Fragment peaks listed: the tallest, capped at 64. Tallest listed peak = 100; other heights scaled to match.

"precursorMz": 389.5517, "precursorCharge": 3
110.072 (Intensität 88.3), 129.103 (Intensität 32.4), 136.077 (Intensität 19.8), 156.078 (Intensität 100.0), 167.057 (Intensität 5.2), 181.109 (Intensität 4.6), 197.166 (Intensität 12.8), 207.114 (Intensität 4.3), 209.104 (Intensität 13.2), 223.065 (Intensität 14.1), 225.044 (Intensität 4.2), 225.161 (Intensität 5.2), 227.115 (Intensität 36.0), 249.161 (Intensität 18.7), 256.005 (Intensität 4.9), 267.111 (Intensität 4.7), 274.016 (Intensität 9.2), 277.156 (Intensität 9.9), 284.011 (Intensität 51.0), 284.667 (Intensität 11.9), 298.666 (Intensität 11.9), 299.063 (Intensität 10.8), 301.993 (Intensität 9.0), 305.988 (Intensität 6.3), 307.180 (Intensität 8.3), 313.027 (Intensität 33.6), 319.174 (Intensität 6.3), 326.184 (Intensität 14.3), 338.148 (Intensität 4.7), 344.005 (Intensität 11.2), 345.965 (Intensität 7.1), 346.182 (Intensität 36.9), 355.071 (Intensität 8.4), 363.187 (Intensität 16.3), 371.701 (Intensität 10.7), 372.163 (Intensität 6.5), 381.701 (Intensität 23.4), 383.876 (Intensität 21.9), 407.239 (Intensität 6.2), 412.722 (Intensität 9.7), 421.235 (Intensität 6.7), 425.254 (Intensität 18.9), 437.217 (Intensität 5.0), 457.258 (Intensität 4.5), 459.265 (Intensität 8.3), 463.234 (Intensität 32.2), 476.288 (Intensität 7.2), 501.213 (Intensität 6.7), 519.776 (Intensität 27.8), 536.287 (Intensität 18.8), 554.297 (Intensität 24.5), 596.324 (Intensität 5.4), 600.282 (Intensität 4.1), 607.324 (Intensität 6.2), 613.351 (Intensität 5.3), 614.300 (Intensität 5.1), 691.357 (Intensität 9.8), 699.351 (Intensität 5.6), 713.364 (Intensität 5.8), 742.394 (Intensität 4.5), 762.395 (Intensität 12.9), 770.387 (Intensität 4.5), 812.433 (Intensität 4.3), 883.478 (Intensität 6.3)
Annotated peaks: 156.078 y1 | 227.115 y2 | 326.184 y3 | 425.254 y4 | 554.297 y5 | 691.357 y6 | 346.182 y6^2 | 762.395 y7 | 381.701 y7^2 | 463.234 y8^2 | 519.776 y9^2 | 476.288 b4 | 613.351 b5 | 307.180 b5^2 | 742.394 b6 | 371.701 b6^2 | 421.235 b7^2 | 209.104 y2-18 | 536.287 y5-18 | 225.161 b2-17 | 459.265 b4-17 | 596.324 b5-17 | 298.666 b5-17^2 | 363.187 b6-17^2 | 412.722 b7-17^2 | 383.876 parent-17^3 | 249.161 int. LY-28 | 267.111 int. HE | 277.156 int. LY | 338.148 int. AHE | 437.217 int. AHEV | 501.213 int. YAHE | 110.072 imm H | 136.077 imm Y
Call: KLYAHEVVAH
Confidence in the match: 99%
Mods: none
Explained intensity: 68%
Protein match: Acyl-CoA dehydrogenase family member 11 (ACAD11, Q709F0)
Position in protein: 663-672
Measured neutral mass: 1165.633 Da

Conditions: Taxonomy: Homo sapiens. Which fragmentation method? HCD.